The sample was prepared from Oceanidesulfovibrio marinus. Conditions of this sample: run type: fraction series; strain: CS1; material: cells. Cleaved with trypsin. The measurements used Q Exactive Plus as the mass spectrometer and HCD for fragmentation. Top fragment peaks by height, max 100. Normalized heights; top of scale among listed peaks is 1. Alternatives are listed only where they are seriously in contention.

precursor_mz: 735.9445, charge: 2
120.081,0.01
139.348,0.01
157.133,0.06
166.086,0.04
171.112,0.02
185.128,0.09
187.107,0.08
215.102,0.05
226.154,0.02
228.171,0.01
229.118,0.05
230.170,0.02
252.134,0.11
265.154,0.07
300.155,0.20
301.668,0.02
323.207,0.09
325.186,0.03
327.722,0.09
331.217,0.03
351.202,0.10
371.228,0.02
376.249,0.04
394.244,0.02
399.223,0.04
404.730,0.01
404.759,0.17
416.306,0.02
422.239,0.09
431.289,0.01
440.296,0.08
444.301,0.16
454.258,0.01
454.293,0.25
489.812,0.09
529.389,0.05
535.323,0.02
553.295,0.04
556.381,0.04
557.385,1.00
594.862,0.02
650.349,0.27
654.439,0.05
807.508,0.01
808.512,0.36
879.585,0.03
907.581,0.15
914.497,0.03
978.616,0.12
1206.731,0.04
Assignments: y1 = 166.086, y2 = 265.154, y9 = 914.497, b1 = 331.217, b2 = 444.301, b3 = 557.385, b4 = 654.439, b6 = 808.512, b7 = 907.581, b8 = 978.616, b10 = 1206.731, a2 = 416.306, a3 = 529.389, a7 = 879.585, int. AL-CO = 157.133, int. VA = 171.112, int. AL = 185.128, int. DV-CO = 187.107, int. DV = 215.102, int. LD = 229.118, int. PPG = 252.134, int. ALD = 300.155, int. PGVA = 325.186, int. PPGV = 351.202, int. VALD = 399.223, int. PPGVA = 422.239, int. PPGVAL = 535.323, int. PGVALD = 553.295, Imm-F = 120.081, whole tag = 230.170
First choice: [+229.1629]-TLLPPGVALDVF
Match confidence: 0.99
Lower-ranked matches: -
Monoisotopic mass: 1469.8697 Da | Error: +3.3 ppm | Observed mass: 1469.874 Da | Specificity: one end was not made by the enzyme | Residues the ladder does not order: P5-G6, L9-D10